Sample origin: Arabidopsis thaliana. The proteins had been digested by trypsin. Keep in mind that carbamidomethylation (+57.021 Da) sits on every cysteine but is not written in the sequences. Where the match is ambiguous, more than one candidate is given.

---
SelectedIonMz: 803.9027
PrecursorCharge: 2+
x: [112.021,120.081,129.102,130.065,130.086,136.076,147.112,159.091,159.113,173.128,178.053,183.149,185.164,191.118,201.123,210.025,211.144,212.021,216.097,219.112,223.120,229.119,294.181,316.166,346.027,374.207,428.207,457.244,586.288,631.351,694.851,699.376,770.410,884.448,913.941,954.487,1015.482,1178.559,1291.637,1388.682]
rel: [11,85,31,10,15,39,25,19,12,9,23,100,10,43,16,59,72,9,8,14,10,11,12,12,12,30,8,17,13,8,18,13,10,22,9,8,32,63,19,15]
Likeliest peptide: AFPLYMNALEYFK
Est. probability: 99%
Alternatives: none close
Modified residues: none
Theoretical neutral mass: 1605.7901 Da
Mass error: +0.4 ppm
Explained intensity: 74%
Backbone bonds with an ion: 11 of 12
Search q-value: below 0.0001
Species: Arabidopsis thaliana
Neutral mass: 1605.791 Da
Order not shown by the fragments: A1-F2
What each peak is: Imm-F (120.081); y1-H2O (129.102); y1-NH3 (130.086); Imm-Y (136.076); y1 (147.112); internal PL-CO (183.149); a2 (191.118); internal PL (211.144); b2 (219.112); y2 (294.181); b3 (316.166); internal PLY (374.207); y3 (457.244); y4 (586.288); y11^2 (694.851); y5 (699.376); y6 (770.410); y7 (884.448); y8 (1015.482); y9 (1178.559); y10 (1291.637); y11 (1388.682)